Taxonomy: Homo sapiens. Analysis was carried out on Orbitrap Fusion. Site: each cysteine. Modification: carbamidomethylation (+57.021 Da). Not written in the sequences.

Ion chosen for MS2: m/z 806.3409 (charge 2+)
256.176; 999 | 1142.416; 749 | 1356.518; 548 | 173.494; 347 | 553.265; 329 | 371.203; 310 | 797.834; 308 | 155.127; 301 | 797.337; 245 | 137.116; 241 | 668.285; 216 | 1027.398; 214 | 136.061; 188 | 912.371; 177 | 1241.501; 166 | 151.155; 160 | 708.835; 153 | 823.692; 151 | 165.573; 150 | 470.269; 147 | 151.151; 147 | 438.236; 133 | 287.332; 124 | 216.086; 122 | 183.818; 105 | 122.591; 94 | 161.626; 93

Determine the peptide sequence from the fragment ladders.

From precursor m/z 806.3409 and charge 2+, the neutral mass comes to 1610.667 Da.

We read the y series from the C-terminus, starting from water plus a proton (19.018):
y1 155.127: +136.109 = K(+8.01)
y2 256.176: +101.049 = T
y3 371.203: +115.027 = D
y4 470.269: +99.066 = V
Subtract the last y ion from the whole peptide (MH+): 1141.41 = a stretch that the mass alone does not identify

b series, read from the N-terminus, beginning at a proton (1.007):
b? 438.236: +437.229 = a stretch that the mass alone does not identify
b? 553.265: +115.029 = D
b? 668.285: +115.020 = D
b? 797.337: +129.052 = E
b? 912.371: +115.034 = D
b? 1027.398: +115.027 = D
b? 1142.416: +115.018 = D
b? 1241.501: +99.085 = V
b? 1356.518: +115.017 = D
Remainder from the last b ion to MH+ minus water: 237.15 = a stretch that the mass alone does not identify

So far the sequence reads [gap 437.229]DDEDDDVDTK[Label:13C(6)15N(2)], with masses in place of the unread parts.

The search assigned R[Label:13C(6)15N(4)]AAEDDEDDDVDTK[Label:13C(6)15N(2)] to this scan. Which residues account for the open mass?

437.229 Da is R[Label:13C(6)15N(4)]AAE, whose residues add up to 437.226.
The whole peptide comes to 1610.666 Da, against 1610.667 measured.

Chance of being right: 99%
Explained peaks:
- y1, 155.127
- y2, 256.176
- y3, 371.203
- y4, 470.269
- b4, 438.236
- b5, 553.265
- b6, 668.285
- b7, 797.337
- b8, 912.371
- b9, 1027.398
- b10, 1142.416
- b11, 1241.501
- b12, 1356.518
- y1-H2O, 137.116
- precursor-NH3²⁺, 797.834